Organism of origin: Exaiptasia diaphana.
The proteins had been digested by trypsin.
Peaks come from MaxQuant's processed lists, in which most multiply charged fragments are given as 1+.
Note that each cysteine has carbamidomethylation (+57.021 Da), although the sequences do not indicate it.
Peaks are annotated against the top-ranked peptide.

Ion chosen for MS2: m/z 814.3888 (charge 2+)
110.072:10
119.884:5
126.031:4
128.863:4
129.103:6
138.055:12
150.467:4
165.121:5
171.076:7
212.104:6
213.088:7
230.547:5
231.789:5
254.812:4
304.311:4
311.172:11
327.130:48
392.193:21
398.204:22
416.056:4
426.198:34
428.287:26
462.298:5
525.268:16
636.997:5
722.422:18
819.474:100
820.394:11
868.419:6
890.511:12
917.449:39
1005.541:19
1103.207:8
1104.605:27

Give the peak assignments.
[(428.287, "y(4)"), (820.394, "y(7) +PQS(+79.97)"), (917.449, "y(8) +P"), (213.088, "b(2) +DP"), (327.130, "b(3) +N"), (426.198, "b(4) +V"), (525.268, "b(5) +V"), (129.103, "y(1)-H2O"), (722.422, "y(7)-H3PO4"), (819.474, "y(8)-H3PO4"), (890.511, "y(9)-H3PO4"), (1005.541, "y(10)-H3PO4"), (1104.605, "y(11)-H3PO4"), (398.204, "a(4)"), (212.104, "int(PN)"), (311.172, "int(PNV)")]

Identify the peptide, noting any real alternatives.
DPNVVDAPPQS(+79.97)PAIK, 0.99

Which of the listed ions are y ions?
y4, y7 and y8.